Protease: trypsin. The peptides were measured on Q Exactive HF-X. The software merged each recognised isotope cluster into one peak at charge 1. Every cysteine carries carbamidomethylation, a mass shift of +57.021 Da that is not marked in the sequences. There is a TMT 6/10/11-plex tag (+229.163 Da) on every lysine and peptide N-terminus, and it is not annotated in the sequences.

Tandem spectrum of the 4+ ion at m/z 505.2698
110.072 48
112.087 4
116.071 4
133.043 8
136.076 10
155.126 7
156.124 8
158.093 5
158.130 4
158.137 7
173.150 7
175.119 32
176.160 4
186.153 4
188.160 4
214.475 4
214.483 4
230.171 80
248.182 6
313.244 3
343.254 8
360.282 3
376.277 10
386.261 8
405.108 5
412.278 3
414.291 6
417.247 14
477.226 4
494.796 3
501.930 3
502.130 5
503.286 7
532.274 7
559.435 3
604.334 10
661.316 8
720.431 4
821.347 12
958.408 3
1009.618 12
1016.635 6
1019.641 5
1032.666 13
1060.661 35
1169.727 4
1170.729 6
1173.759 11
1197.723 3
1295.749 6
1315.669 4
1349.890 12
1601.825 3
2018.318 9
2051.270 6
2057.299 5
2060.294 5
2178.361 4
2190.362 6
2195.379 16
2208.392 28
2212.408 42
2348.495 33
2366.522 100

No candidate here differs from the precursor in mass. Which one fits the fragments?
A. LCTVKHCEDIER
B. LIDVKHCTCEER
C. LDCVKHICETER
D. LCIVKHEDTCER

Option A. How many b and y ions does each candidate match? 13 for A, 2 for B, 2 for C and 3 for D.

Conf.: 99%
Explained peaks: 110.072 [H immonium] | 112.087 [R-NH3 immonium] | 133.043 [C(cam) immonium] | 158.093 [y1-NH3] | 175.119 [y1] | 230.171 [whole tag] | 343.254 [b1] | 405.108 [int CED] | 417.247 [y3] | 503.286 [b2] | 532.274 [y4] | 604.334 [b3] | 661.316 [y5] | 821.347 [y6] | 958.408 [y7] | 1032.666 [a5] | 1060.661 [b5] | 1169.727 [a6] | 1170.729 [a6 isotope] | 1197.723 [b6] | 1315.669 [y8] | 1601.825 [b9]